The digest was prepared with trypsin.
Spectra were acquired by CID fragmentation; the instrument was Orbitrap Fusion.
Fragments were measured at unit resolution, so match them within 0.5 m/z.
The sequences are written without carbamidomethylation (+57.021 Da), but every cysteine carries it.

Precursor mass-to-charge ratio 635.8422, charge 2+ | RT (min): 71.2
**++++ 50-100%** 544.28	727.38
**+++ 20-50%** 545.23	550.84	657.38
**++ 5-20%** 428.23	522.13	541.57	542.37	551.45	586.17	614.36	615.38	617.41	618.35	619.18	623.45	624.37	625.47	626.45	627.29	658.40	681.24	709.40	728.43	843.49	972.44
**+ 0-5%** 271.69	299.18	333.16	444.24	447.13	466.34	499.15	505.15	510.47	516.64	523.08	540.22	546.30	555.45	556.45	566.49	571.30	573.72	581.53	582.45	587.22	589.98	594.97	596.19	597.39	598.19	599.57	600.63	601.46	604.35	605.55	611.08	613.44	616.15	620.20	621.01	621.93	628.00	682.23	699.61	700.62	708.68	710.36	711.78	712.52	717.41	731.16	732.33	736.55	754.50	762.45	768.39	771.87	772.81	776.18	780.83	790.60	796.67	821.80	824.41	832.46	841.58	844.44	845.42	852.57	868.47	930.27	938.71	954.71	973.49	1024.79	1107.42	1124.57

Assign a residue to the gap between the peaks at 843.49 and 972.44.
The gap amounts to 128.95; the matching residue is glutamate (E) at residue mass 129.04.

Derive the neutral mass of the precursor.
The neutral mass is 1269.670 Da, from (m/z − 1.00728) × 2.

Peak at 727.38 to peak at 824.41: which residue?
Gap: 97.03 | Match: proline (P) | Residue mass: 97.05

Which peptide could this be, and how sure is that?
GIQEWLPNWK - 0.99

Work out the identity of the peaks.
y4: 544.28
b6: 727.38
y4 iso1: 545.23
y5: 657.38
y8 2+: 550.84
b6 iso1: 728.43
b5: 614.36
y5 iso1: 658.40
y6: 843.49
y7: 972.44
b5 iso1: 615.38
b4: 428.23
b6-H2O: 709.40
y7 iso1: 973.49
b9: 1124.57
y6 iso1: 844.44
y2: 333.16
b3: 299.18
b7: 824.41

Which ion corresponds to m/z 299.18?
The peak at m/z 299.18 is b3: the first 3 residues (GIQ), charge 1+.

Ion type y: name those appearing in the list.
y2, y4, y5, y6, y7 and y8.

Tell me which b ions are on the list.
b3, b4, b5, b6, b7 and b9.